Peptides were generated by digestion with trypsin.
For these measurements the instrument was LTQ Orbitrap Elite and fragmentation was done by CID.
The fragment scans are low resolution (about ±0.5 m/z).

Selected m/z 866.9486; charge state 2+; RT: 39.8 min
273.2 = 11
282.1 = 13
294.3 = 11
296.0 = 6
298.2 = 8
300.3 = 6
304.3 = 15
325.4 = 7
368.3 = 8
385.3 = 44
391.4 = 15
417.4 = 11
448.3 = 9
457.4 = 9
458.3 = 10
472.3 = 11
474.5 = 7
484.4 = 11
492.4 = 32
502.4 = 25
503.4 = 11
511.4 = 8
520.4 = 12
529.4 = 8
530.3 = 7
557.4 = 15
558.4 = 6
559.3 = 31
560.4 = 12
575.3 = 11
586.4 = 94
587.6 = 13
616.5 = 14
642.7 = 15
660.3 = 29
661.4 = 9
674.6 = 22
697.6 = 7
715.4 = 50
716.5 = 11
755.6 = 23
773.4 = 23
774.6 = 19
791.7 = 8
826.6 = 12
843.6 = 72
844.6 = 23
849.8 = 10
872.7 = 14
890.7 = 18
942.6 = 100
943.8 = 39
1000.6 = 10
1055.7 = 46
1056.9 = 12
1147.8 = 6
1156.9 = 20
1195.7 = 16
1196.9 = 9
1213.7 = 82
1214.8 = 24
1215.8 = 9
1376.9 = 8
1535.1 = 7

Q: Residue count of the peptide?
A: The peptide has 17 residues.

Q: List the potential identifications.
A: TPTGYGTLVQEGGSPIR (prob. 99%)

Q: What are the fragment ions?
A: [(300.3, "b3"), (368.3, "y3-NH3"), (385.3, "y3"), (472.3, "y4"), (492.4, "a5"), (502.4, "b5-H2O"), (503.4, "b5-H2O+i"), (511.4, "y5-H2O"), (520.4, "b5"), (529.4, "y5"), (559.3, "b6-H2O"), (560.4, "b6-H2O+i"), (586.4, "y6"), (587.6, "y6+i"), (660.3, "b7-H2O"), (661.4, "b7-H2O+i"), (697.6, "y7-H2O"), (715.4, "y7"), (716.5, "y7+i"), (773.4, "b8-H2O"), (791.7, "b8"), (843.6, "y8"), (844.6, "y8+i"), (872.7, "b9-H2O"), (890.7, "b9"), (942.6, "y9"), (943.8, "y9+i"), (1000.6, "b10-H2O"), (1055.7, "y10"), (1056.9, "y10+i"), (1147.8, "b11"), (1156.9, "y11"), (1195.7, "y12-H2O"), (1196.9, "y12-H2O+i"), (1213.7, "y12"), (1214.8, "y12+i"), (1376.9, "y13"), (1535.1, "y15")]

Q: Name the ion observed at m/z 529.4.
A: The peak at m/z 529.4 is the ion y5, which here means the last 5 residues (GSPIR), charge 1+.

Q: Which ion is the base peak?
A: The peak at m/z 942.6 belongs to y9, i.e. the last 9 residues (VQEGGSPIR), charge 1+.

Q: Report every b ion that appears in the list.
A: b3, b5, b8, b9 and b11.